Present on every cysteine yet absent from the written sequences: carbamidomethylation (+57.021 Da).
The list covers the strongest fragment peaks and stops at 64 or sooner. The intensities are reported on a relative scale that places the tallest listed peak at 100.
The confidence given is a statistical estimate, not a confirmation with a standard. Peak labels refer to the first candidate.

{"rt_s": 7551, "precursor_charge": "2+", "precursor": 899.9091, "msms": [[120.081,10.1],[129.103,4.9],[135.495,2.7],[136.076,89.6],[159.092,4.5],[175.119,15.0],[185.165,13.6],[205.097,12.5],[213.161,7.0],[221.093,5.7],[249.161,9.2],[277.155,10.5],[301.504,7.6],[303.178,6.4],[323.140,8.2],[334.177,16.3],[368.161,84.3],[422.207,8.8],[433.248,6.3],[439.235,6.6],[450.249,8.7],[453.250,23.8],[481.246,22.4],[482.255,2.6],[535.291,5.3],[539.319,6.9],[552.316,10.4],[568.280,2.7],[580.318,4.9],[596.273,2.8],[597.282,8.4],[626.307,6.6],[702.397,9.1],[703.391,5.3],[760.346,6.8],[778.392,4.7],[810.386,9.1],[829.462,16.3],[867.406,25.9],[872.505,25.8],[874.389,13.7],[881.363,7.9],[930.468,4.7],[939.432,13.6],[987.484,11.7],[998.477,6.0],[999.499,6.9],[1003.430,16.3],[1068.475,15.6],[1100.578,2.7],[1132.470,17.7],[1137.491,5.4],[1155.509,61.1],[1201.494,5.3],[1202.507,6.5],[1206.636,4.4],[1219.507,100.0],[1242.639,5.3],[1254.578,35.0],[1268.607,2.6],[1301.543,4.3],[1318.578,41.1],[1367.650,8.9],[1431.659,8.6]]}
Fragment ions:
120.081 immonium F
136.076 immonium Y
175.119 y1
185.165 internal LV-CO
205.097 b2
213.161 internal LV
221.093 internal GY
249.161 internal YL-CO
277.155 internal YL
303.178 y2
334.177 internal GYL
368.161 b3
433.248 internal GYLV
450.249 y3
453.250 a4
481.246 b4
552.316 a5
580.318 b5
597.282 y4
760.346 y5
810.386 y6-CH4SO
874.389 y6
939.432 y7-CH4SO
1003.430 y7
1068.475 y8-CH4SO
1132.470 y8
1155.509 y9-CH4SO
1201.494 y9-H2O
1202.507 y9-H2O isotope
1219.507 y9
1254.578 y10-CH4SO
1301.543 y10-NH3
1318.578 y10
1431.659 y11
Best match: FGYLVSEENYM[+15.9949]FQR
Estimated confidence: confident
Theoretical neutral mass: 1797.8032 Da
Precursor error: +0.2 ppm
Share of listed intensity explained: 76%
Source protein: Glucosamine 6-phosphate N-acetyltransferase (GNPNAT1, A0A8V0ZBU4)
Protein positions: 191-204
Protein's organism: Gallus gallus
Order taken from the database: F1-G2

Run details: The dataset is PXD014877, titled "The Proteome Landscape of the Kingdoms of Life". The sample: organism: Gallus gallus; fraction: high-pH fraction 7. Digestion of the proteins employed trypsin. Which instrument and fragmentation? Q Exactive and HCD.